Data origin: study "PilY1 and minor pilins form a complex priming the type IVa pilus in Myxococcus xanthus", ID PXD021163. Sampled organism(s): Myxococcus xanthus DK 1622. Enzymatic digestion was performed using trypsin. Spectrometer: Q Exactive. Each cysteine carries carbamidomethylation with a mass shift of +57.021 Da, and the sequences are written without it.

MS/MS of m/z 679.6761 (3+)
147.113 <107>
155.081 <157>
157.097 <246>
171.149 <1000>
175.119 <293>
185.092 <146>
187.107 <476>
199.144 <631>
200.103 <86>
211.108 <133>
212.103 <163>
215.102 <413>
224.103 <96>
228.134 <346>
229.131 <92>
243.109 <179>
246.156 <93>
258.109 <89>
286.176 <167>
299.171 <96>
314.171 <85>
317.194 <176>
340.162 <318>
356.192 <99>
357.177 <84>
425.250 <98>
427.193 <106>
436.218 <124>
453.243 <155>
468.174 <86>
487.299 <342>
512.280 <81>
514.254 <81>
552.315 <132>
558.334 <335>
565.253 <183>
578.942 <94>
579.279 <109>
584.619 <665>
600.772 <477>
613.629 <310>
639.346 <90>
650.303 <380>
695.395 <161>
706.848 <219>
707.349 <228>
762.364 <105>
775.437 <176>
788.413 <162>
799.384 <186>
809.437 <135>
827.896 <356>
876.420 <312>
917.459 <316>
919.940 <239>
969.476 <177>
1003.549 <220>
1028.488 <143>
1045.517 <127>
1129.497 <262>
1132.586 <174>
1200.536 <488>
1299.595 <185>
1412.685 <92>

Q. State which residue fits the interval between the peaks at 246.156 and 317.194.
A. The peaks are 71.038 apart, matching alanine (A) with residue mass 71.037.

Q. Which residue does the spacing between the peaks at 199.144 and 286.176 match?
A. With a residue mass of 87.032, serine (S) matches the gap of 87.032.

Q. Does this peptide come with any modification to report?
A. No, there is none to report.

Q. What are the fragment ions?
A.
y1: 175.12
y2: 246.16
y3: 317.19
y5: 487.30
y6: 558.33
y7: 695.40
y8: 809.44
y9: 969.48
y10: 1129.50
y10²⁺: 565.25
y11: 1200.54
y11²⁺: 600.77
y12: 1299.60
y12²⁺: 650.30
y13: 1412.69
y13²⁺: 706.85
y15²⁺: 799.38
y16²⁺: 827.90
y17²⁺: 876.42
y17³⁺: 584.62
y18²⁺: 919.94
y18³⁺: 613.63
b2: 199.14
b3: 286.18
y2-NH3: 229.13
y14-NH3²⁺: 762.36
a2: 171.15
internal PG: 155.08
internal SP-CO: 157.10
internal SP: 185.09
internal VS: 187.11
internal PGG: 212.10
internal GGQ: 243.11
internal GQL: 299.17
internal PGGQ: 340.16
internal GGQL: 356.19
internal PGGQL: 453.24
internal PGGQLV: 552.32
y13²⁺ M+1: 707.35

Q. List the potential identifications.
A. VVSPGGQLVACCNHAGLAAR
ID confidence: 99%
Other candidates: -